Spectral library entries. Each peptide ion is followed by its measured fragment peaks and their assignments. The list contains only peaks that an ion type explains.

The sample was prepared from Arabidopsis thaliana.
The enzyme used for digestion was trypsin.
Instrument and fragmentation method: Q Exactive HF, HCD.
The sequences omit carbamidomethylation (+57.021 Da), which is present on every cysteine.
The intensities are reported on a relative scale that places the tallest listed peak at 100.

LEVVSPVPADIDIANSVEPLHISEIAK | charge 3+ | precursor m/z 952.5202
243.134: 100 b_2+
342.202: 71 b_3+
1066.567: 58 y_20++
1164.633: 41 y_22++
1208.146: 27 y_23++
215.139: 22 a_2+
1007.589: 20 y_9+
512.235: 14 int(PADID)
528.301: 13 b_5+
1136.634: 12 y_10+
1507.825: 11 y_14+
441.271: 11 b_4+
413.278: 10 a_4+
1257.694: 10 y_24++
547.308: 9 y_5+
330.166: 9 int(ISE)
169.134: 9 int(PV-CO)
397.207: 9 int(PADI)
284.160: 8 int(VSP)
171.149: 8 int(VV-CO)
201.124: 7 y_2-NH3+
197.129: 7 int(PV)
510.294: 7 b_5-H2O+
1436.757: 6 y_13+
284.122: 6 int(PAD)
286.176: 6 int(VVS)
1058.052: 6 y_20-NH3++
1322.722: 6 y_12+
199.144: 6 int(VV)
1116.091: 6 y_21++
1620.905: 6 y_15+
328.188: 5 int(EVV)
1235.688: 4 y_11+
797.447: 4 y_7+
218.150: 3 y_2+
415.220: 3 int(EVVS)
110.072: 3 imm(H)
500.307: 3 a_5+
266.151: 3 int(VSP-H2O)
Confidence in the match: 0.99

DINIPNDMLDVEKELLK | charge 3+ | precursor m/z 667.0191
201.123: 100 a_2+
343.161: 82 b_3+
772.404: 79 y_13++
229.119: 41 b_2+
327.130: 36 int(PND)
200.138: 34 int(IN-CO)
341.217: 15 int(INI)
973.556: 13 y_8+
147.112: 12 y_1+
129.103: 8 y_1-H2O+
440.214: 7 int(IPND)
228.134: 7 int(IN)
1086.628: 7 y_9+
456.244: 5 b_4+
686.282: 5 int(PNDMLD)
212.102: 5 int(PN)
458.172: 5 int(PNDM)
243.132: 4 int(EL)
1332.697: 4 y_11+
484.316: 4 y_4-H2O+
373.283: 3 y_3+
Confidence in the match: 0.99

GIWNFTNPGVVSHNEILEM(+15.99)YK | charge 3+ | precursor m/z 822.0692
159.092: 100 imm(W)
143.118: 57 a_2+
816.408: 45 y_14++
301.129: 26 int(WN)
923.959: 21 y_16++
120.081: 18 imm(F)
997.491: 16 y_17++
171.113: 14 b_2+
1054.509: 12 y_18++
147.113: 12 y_1+
262.119: 12 int(NF)
873.431: 11 y_15++
784.406: 11 y_14-CH4SO++
1055.494: 11 y_8+
1279.613: 9 y_10+
310.176: 8 y_2+
129.102: 8 y_1-H2O+
216.098: 8 int(TN)
357.191: 8 b_3+
1378.666: 8 y_11+
254.151: 7 int(PGV)
618.302: 7 b_5+
234.124: 6 int(NF-CO)
471.236: 6 b_4+
136.076: 6 imm(Y)
601.276: 6 b_5-NH3+
699.336: 6 y_5+
457.215: 5 y_3+
759.363: 5 y_13-NH3++
891.956: 5 y_16-CH4SO++
448.200: 5 int(WNF)
454.211: 5 b_4-NH3+
Confidence in the match: 0.99

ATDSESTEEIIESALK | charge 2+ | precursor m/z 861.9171
1219.645: 100 y_11+
1348.685: 52 y_12+
547.309: 50 y_5+
270.108: 50 b_3-H2O+
660.391: 49 y_6+
1132.611: 46 y_10+
1031.562: 39 y_9+
147.113: 25 y_1+
418.266: 23 y_4+
375.150: 21 b_4+
173.092: 19 b_2+
155.081: 17 b_2-H2O+
288.120: 16 b_3+
129.102: 16 y_1-H2O+
130.086: 13 y_1-NH3+
357.141: 11 b_4-H2O+
Confidence in the match: 0.99